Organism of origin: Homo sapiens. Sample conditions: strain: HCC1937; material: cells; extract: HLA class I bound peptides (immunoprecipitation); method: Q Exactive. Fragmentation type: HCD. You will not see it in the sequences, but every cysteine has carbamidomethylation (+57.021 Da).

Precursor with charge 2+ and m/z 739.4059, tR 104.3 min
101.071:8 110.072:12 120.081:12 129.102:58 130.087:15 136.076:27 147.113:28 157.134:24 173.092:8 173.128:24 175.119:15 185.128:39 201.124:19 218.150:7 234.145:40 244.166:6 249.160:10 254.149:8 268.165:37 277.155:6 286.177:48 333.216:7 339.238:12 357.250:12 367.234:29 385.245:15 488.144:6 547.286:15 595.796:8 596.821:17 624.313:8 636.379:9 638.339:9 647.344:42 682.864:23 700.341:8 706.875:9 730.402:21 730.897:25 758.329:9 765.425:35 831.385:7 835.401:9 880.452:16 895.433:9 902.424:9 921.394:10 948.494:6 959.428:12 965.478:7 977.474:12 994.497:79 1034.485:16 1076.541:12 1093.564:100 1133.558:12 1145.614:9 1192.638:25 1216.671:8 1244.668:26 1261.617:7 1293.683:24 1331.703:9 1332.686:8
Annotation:
147.113  y1+ +K
234.145  y2+ +S
333.216  y3+ +V
636.379  y5+ +RF
765.425  y6+ +E
880.452  y7+ +D
994.497  y8+ +N
1093.564  y9+ +V
547.286  y9++
1192.638  y10+ +V
596.821  y10++
1293.683  y11+ +T
647.344  y11++
682.864  y12++ +A
185.128  b2+ +LA
286.177  b3+ +T
385.245  b4+ +V
1244.668  b11+
1331.703  b12+ +S
129.102  y1-H2O+
130.087  y1-NH3+
977.474  y8-NH3+
1076.541  y9-NH3+
638.339  y11-H2O++
268.165  b3-H2O+
367.234  b4-H2O+
157.134  a2+
357.250  a4+
1216.671  a11+
730.402  p-H2O++
730.897  p-NH3++
173.092  internal AT
173.128  internal TV-CO
201.124  internal TV
120.081  Imm-F
First choice: LATVVNDERFVSK
Probability: 99%
Calculated monoisotopic mass: 1476.7936 Da
Matched intensity: 77%
Backbone bonds with an ion: 11 of 12
Protein: Pre-mRNA-splicing factor SYF1 (XAB2, Q9HCS7)
Protein positions: 200-212
Protein's organism: Homo sapiens
Measured neutral mass: 1476.797 Da
Order not fixed by the main ion series: R9-F10